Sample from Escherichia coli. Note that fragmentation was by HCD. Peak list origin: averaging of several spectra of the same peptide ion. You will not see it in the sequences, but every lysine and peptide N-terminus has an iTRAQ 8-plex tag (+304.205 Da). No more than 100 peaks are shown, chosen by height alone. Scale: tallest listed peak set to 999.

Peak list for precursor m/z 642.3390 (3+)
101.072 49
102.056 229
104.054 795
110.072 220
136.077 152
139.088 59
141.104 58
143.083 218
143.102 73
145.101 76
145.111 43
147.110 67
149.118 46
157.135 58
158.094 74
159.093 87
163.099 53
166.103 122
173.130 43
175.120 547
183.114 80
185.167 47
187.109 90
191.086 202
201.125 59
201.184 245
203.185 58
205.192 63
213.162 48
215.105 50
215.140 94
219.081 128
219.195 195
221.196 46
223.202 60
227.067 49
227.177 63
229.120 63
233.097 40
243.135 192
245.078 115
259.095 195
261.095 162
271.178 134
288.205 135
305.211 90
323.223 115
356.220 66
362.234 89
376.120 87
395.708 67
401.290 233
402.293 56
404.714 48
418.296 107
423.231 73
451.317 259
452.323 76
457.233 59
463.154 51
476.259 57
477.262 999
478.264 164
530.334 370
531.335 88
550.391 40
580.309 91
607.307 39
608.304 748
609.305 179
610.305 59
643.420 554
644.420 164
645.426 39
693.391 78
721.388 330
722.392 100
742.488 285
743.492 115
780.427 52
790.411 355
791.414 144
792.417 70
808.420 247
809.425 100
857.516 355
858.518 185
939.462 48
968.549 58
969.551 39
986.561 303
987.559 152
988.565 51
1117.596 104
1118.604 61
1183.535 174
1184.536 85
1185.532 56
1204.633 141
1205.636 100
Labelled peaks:
175.120 y1
288.205 y2
401.290 y3
530.334 y4
742.488 y6
857.516 y7
986.561 y8
1117.596 y9
1204.633 y10
362.234 b1
477.262 b2
608.304 b3
721.388 b4
808.420 b5
939.462 b6
1183.535 b8
158.094 y1-NH3
271.178 y2-NH3
968.549 y8-H2O
790.411 b5-H2O
580.309 a3
693.391 a4
780.427 a5
173.130 internal-LS-CO
183.114 internal-LS-H2O
185.167 internal-VL-CO
187.109 internal-DV-CO
191.086 internal-SM-CO
201.125 internal-LS
213.162 internal-VL
215.105 internal-DV
215.140 internal-LE-CO
219.081 internal-SM
227.067 internal-ED-H2O
227.177 internal-IL
233.097 internal-ME-CO
243.135 internal-LE
245.078 internal-ED
261.095 internal-ME
356.220 internal-LEI
376.120 internal-MED
457.233 internal-EDVL
463.154 internal-SMED
102.056 imm E
104.054 imm M
305.211 tag ion
402.293 y3 M+1
478.264 b2 M+1
531.335 y4 M+1
609.305 b3 M+1
610.305 b3 M+2
722.392 b4 M+1
743.492 y6 M+1
791.414 b5-H2O M+1
792.417 b5-H2O M+2
809.425 b5 M+1
858.518 y7 M+1
969.551 y8-H2O M+1
987.559 y8 M+1
988.565 y8 M+2
1118.604 y9 M+1
1184.536 b8 M+1
1185.532 b8 M+2
1205.636 y10 M+1
Proposed peptide: GDMLSMEDVLEILR
ID confidence: very strong
Modifications: only the fixed ones; Monoisotopic mass: 1923.9952 Da; Matched intensity: 73%; Cleavages seen: 12 of 13; Protein match: Septum site-determining protein MinD (minD, P0AEZ3); Location: 191-204; Protein's organism: Escherichia coli; Order not shown by the fragments: V9-L10